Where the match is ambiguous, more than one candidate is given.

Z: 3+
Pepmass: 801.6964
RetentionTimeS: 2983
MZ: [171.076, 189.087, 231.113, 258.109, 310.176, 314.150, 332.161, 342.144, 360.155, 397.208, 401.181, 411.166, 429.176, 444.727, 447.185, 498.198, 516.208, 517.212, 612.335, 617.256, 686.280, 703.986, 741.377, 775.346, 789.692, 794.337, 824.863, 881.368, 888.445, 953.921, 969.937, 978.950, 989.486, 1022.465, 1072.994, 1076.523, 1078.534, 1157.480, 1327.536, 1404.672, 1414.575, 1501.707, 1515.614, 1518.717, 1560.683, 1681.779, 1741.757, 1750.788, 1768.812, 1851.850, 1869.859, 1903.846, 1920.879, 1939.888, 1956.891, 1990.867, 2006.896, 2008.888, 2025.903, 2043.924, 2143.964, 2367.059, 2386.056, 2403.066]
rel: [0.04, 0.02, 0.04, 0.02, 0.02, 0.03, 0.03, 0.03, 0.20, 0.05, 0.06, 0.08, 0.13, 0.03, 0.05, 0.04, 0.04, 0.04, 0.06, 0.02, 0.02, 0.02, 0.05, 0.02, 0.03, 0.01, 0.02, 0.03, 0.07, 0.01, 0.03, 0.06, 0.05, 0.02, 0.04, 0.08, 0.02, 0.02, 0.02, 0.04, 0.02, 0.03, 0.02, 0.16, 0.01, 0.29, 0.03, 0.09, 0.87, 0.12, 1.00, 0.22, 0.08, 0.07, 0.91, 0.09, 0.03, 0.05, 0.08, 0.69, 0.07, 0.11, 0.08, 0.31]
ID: [-17.0265]-QFTSSTSYNRGDSTFESKSYK
Estimated probability: 99%
Modified residues: cyclisation to pyroglutamate on the N-terminus
Chemical formula: C104H151N27O39
Mass error: +0.5 ppm
Explained intensity: 81%
Bonds covered: 15 of 20
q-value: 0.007
Protein match: Fibrinogen alpha chain (FGA, P02671)
Location: 582-602
Protein's organism: Homo sapiens
Measured neutral mass: 2402.067 Da
Order taken from the database: Q1-F2, R10-D12, S17-K18, Y20-K21
Explained peaks: 1869.859 is y16; 1956.891 is y17; 1768.812 is y15; 2043.924 is y18; 2403.066 is prec; 1681.779 is y14; 360.155 is b3; 1518.717 is y13; 429.176 is b4-H2O; 1851.850 is y16-H2O; 1750.788 is y15-H2O; 2025.903 is y18-H2O; 1076.523 is y9; 888.445 is y7; 978.950 is y17++; 612.335 is y5; 989.486 is y8; 447.185 is b4; 741.377 is y6; 397.208 is y3; 1072.994 is y19++; 171.076 is internal-TS-H2O; 1404.672 is y12; 231.113 is a2; 516.208 is b5-H2O; 342.144 is b3-H2O; 969.937 is y17-H2O++; 332.161 is a3; 444.727 is y7++; 617.256 is b6-H2O; 189.087 is internal-TS; 1022.465 is y18++; 310.176 is y2; 1414.575 is b13

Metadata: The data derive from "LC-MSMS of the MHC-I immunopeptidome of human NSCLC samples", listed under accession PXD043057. Organism: Homo sapiens. The sample: material: lung tumor tissue; clinical group: non-small cell lung carcinoma; extract: MHC class I immunoprecipitation (W6/32), eluted peptides. Digestion: none; peptides measured without protease treatment. Instrument used: orbitrap.